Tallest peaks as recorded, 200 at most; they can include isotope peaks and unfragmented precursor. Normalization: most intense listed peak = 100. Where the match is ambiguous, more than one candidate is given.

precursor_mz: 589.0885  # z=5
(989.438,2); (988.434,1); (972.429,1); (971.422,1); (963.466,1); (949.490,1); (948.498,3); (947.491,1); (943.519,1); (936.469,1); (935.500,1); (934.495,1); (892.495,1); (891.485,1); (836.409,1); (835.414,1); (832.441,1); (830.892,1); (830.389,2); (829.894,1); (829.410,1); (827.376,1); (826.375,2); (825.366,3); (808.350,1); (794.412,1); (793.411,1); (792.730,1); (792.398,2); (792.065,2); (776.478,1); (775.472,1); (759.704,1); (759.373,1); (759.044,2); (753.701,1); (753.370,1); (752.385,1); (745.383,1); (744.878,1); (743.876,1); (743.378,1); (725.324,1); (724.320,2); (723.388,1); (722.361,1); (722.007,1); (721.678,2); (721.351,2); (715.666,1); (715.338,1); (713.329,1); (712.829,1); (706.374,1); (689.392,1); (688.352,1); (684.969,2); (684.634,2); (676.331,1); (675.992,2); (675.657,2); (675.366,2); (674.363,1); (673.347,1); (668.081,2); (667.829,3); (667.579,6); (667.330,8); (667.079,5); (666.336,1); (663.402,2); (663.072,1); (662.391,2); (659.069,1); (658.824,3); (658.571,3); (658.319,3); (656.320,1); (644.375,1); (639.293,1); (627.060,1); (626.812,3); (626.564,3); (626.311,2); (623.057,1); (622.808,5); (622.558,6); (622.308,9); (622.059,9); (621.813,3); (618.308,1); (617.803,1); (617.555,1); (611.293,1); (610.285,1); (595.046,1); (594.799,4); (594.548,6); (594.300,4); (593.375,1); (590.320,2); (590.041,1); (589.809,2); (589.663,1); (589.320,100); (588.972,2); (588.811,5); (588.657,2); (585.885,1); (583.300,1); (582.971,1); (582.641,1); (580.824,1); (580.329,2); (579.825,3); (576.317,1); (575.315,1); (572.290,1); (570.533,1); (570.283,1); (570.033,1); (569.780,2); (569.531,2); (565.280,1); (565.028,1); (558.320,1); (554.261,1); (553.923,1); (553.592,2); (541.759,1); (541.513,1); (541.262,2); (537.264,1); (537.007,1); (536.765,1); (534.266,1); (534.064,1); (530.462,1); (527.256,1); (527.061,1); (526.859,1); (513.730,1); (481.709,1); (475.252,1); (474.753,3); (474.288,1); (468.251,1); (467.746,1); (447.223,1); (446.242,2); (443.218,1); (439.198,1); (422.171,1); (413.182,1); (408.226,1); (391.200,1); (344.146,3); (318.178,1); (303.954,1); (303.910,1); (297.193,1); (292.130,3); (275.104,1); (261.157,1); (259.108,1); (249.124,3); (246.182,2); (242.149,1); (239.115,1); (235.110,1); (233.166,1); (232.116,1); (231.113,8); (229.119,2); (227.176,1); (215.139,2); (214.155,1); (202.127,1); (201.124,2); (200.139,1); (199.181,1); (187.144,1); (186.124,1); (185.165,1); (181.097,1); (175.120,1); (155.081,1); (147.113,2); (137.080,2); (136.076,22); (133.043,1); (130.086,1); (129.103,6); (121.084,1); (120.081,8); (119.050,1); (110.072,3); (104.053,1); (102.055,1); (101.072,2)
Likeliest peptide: EFYQVLHTHKPHFMALHC[+57.0215]QEFGGK (0.99)
Calculated monoisotopic mass: 2940.3952 Da
Backbone bonds with an ion: 13 of 23
Source protein: Inositol polyphosphate-5-phosphatase A (Inpp5a, Q7TNC9)
Location: 36-59
Protein's organism: Mus musculus
Measured neutral mass: 2940.406 Da
Identified fragments: 136.076: imm(Y), 120.081: imm(F), 129.103: y1-H2O, 110.072: imm(H), 249.124: a2, 825.366: y7, 147.113: y1, 826.375: y7 iso1, 553.592: y14 3+, 675.992: y17 3+ iso1, 830.389: y14 2+ iso1, 137.080: imm(Y) iso1, 721.351: y18 3+, 792.398: y20 3+ iso1, 675.657: y17 3+, 569.780: b9-NH3 2+, 792.065: y20 3+, 759.044: y19 3+, 101.072: imm(Q), 759.373: y19 3+ iso1, 259.108: b2-H2O, 829.894: y14 2+, 553.923: y14 3+ iso1, 413.182: y7 2+, 261.157: y3, 408.226: y4, 481.709: y8 2+, 792.730: y20 3+ iso2, 104.053: imm(M), 121.084: imm(F) iso1, 639.293: y11 2+, 537.264: y5, 676.331: y17 3+ iso2, 570.283: b9-NH3 2+ iso1, 102.055: a1, 759.704: y19 3+ iso2, 827.376: y7 iso2, 186.124: y2-H2O, 830.892: y14 2+ iso2, 554.261: y14 3+ iso2, 439.198: internal FYQ, 130.086: y1-NH3, 713.329: y12 2+ iso1, 422.171: b3-H2O, 712.829: y12 2+, 391.200: y4-NH3, 133.043: imm(C(cam))

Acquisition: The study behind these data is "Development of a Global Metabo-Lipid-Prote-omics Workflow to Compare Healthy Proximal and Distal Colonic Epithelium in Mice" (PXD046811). The sample was obtained from Mus musculus. Sample conditions: genotype: wild type; health: healthy. Digestion enzyme: trypsin. Instrument: Q Exactive HF-X, HCD.